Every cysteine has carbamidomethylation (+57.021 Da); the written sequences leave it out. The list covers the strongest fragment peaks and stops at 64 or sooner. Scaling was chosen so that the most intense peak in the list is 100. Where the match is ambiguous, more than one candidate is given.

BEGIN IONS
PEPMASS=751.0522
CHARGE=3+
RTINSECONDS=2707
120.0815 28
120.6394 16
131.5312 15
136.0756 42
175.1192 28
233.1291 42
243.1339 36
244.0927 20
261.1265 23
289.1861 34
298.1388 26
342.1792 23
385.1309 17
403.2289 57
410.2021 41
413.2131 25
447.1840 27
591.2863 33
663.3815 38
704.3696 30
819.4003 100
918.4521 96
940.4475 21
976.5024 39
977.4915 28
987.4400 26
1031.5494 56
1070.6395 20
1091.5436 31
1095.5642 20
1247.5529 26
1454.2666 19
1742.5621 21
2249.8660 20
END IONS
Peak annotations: no ion series assigned
Possible identities: not identified
Precursor neutral mass: 2250.135 Da

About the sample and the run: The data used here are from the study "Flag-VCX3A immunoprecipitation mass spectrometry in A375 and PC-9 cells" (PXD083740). This one is from Homo sapiens. Conditions of this sample: material: nuclear extract; genotype: doxycycline-inducible 3xFlag-VCX3A; extract: anti-Flag immunoprecipitate. Proteolysis: trypsin. The peptide ions were fragmented by HCD; the mass spectrometer was Q Exactive HF.